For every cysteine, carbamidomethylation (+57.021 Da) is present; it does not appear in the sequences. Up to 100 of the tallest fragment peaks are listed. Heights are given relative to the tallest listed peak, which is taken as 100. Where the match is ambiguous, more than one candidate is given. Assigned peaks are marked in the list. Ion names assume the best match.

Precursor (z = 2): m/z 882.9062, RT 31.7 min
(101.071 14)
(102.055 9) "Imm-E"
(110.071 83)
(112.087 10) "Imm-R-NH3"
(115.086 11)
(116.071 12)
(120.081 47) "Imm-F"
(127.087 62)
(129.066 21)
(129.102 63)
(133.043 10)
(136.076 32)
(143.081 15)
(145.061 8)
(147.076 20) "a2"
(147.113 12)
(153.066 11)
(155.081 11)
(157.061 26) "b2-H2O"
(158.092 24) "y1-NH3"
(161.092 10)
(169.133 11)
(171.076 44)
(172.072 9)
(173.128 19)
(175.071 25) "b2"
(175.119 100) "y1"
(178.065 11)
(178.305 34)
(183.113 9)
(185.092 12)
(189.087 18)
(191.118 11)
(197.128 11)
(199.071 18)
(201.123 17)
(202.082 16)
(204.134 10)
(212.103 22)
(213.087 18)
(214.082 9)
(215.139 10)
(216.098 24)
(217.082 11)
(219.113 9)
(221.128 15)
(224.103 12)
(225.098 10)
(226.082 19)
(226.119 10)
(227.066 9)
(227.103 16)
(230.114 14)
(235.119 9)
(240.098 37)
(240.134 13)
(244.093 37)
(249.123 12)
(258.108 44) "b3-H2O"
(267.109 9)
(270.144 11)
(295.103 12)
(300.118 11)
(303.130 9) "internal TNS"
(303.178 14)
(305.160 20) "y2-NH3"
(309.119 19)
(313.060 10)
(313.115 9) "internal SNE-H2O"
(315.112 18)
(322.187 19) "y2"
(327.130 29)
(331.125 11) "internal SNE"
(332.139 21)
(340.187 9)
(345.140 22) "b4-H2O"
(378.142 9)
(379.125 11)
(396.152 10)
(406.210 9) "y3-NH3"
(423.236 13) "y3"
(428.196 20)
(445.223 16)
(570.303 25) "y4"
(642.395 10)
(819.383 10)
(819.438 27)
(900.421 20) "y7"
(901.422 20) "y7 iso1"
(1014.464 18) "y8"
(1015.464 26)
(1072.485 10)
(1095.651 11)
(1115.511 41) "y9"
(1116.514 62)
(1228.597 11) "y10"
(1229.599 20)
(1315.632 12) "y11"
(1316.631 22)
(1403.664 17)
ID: SSTSSSITNSNEFTFR (confidence 99%)
Modified residues: none | Elemental formula: C73H113N21O30 | Calculated monoisotopic mass: 1763.7962 Da | Error: +0.9 ppm | Explained intensity: 29% | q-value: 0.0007 | From protein: Tyrosinase copper-binding domain-containing protein (O3P69_020255, A0AAW0TNJ4) | Position in protein: 585-600 | Organism: Scylla paramamosain | Observed mass: 1763.798 Da

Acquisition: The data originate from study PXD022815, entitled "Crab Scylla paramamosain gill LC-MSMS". The biological source of the sample is Scylla paramamosain. The protease here was trypsin. Instrument used: Orbitrap Fusion Lumos. Fragmentation used: HCD.